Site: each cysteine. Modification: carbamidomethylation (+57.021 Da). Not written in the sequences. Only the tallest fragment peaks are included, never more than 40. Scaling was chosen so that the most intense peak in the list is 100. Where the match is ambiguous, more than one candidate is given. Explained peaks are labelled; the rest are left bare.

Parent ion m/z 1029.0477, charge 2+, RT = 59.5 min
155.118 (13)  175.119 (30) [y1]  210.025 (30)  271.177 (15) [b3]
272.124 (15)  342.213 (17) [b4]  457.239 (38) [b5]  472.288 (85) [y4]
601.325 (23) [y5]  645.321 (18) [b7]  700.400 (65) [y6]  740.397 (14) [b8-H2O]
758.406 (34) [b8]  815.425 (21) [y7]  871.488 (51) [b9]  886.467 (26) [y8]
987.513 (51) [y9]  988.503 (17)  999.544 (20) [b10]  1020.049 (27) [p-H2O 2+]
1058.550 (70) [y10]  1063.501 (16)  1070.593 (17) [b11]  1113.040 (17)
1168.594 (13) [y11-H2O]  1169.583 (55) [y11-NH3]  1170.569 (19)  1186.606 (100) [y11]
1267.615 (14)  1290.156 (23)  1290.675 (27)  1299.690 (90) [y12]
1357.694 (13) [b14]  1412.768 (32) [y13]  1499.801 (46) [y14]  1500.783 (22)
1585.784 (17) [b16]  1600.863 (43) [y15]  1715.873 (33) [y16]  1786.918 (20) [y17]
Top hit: KAAADTSLIQATADVEPLSR [near certain]
Modifications: none | Calculated monoisotopic mass: 2056.0800 Da | Explained intensity: 84% | Cleavages seen: 15 of 19 | Protein: Guanine nucleotide-binding protein subunit beta (DPMN_124226, A0A9D4GV91) | Protein positions: 24-43 | Organism: Dreissena polymorpha | Observed mass: 2056.081 Da | Residues whose order the peaks leave open: K1-A3, P17-S19

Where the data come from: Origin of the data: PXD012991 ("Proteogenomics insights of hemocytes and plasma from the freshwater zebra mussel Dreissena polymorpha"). This one is from Dreissena polymorpha. Protease used: trypsin. The experiment used Q Exactive as its mass spectrometer.